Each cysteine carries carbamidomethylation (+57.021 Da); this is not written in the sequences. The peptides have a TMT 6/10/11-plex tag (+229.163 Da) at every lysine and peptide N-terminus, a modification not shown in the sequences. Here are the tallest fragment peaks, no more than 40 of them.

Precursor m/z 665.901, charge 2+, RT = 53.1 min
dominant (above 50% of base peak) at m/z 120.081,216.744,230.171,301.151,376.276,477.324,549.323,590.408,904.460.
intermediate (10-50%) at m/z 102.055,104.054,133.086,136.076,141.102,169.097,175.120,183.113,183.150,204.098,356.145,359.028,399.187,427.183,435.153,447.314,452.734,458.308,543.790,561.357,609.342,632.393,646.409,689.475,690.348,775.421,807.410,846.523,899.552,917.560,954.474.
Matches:
- LVGFISAIPAN, probability 0.65
Labelled peaks: 120.081 (Imm-F); 204.098 (y(2)); 230.171 (tag ion); 301.151 (y(3)); 646.409 (b(4)); 846.523 (b(6)); 899.552 (b(7)-H2O); 917.560 (b(7))

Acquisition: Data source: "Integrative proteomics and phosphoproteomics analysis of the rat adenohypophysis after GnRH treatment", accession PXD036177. Derived from Rattus norvegicus. Sample conditions: material: adenohypophysis; multiplexed conditions: negative control and GnRH (gonadorelin) treated. The digest was prepared with trypsin. Instrument: Q Exactive HF; fragmentation: HCD.